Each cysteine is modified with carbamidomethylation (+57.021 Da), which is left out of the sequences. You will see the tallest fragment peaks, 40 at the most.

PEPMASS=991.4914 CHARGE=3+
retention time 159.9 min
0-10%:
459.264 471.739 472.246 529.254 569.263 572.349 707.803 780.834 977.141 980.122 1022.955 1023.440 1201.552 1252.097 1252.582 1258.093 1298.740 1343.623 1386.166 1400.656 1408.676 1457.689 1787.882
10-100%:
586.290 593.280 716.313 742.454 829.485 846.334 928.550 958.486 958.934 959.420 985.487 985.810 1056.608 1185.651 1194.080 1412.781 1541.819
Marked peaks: y4+ = 459.26, b8++ = 471.74, b5-NH3+ = 569.26, y5+ = 572.35, b5+ = 586.29, b10++ = 593.28, b12-NH3++ = 707.80, b12++ = 716.31, y7+ = 742.45, b13++ = 780.83, y8+ = 829.49, y9+ = 928.55, prec-H2O+++ = 985.49, prec-NH3+++ = 985.81, b17++ = 1022.96, y10+ = 1056.61, y11+ = 1185.65, y21++ = 1194.08, y12+ = 1298.74, y25++ = 1408.68, y13+ = 1412.78, y14+ = 1541.82, y16+ = 1787.88
Match: RVTNDARENEMDENLEQVSGIIGNLR
Conf.: 99%
Formula: C120H202N40O46S
Calculated monoisotopic mass: 2971.4418 Da
Error: +3.6 ppm
Matched intensity: 81%
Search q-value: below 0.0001
Measured neutral mass: 2971.452 Da

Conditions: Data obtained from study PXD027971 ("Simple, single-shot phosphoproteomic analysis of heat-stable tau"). The study's record names Macaca mulatta and Rattus norvegicus. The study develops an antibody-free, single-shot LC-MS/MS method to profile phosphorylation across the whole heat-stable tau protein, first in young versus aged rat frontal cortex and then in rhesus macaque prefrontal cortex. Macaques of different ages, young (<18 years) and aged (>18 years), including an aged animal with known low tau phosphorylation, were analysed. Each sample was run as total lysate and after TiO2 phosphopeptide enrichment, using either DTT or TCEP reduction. The sample: material: dorsolateral prefrontal cortex; time: 28.6 years of age; age group: aged; extract: heat-stable fraction, total lysate (unenriched). enzyme=trypsin. Measurements were performed with Q Exactive as the instrument.